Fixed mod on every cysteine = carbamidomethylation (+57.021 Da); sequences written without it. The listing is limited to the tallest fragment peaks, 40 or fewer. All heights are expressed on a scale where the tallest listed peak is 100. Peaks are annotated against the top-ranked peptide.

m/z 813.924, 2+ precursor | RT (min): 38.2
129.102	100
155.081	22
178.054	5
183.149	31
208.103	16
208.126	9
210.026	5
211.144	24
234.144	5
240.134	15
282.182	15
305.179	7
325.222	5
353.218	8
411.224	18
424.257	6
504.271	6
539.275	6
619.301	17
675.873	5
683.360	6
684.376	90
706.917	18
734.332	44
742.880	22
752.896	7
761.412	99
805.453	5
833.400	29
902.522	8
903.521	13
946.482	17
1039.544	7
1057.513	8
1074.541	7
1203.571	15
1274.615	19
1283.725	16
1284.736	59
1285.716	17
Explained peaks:
- 234.144: y2+ +SK
- 305.179: y3+ +A
- 504.271: y5+ +QA
- 619.301: y6+ +D
- 734.332: y7+ +D
- 833.400: y8+ +V
- 946.482: y9+ +L
- 1074.541: y10+ +Q
- 1203.571: y11+ +E
- 1274.615: y12+ +A
- 742.880: y14++ +PL
- 240.134: b3+ +AAP
- 353.218: b4+ +L
- 424.257: b5+ +A
- 129.102: y1-H2O+
- 1057.513: y10-NH3+
- 325.222: a4+
- 282.182: internal APL
- 411.224: internal PLAE
Top hit: AAPLAEQLVDDQAASK
Confidence: 99%
Other possibilities: none in contention
Mods: none
Elemental formula: C69H115N19O26
Cleavages seen: 12 of 15
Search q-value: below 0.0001
Protein: Glucose-6-phosphate isomerase (RAM_14265, A0A9R0NVF2)
Precursor neutral mass: 1625.833 Da

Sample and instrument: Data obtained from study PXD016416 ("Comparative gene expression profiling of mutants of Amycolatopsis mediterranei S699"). The sample analysed here came from Amycolatopsis mediterranei S699. Experimental condition: material: cells. Digestion was done with trypsin. The mass spectrometer used for acquisition was Q Exactive.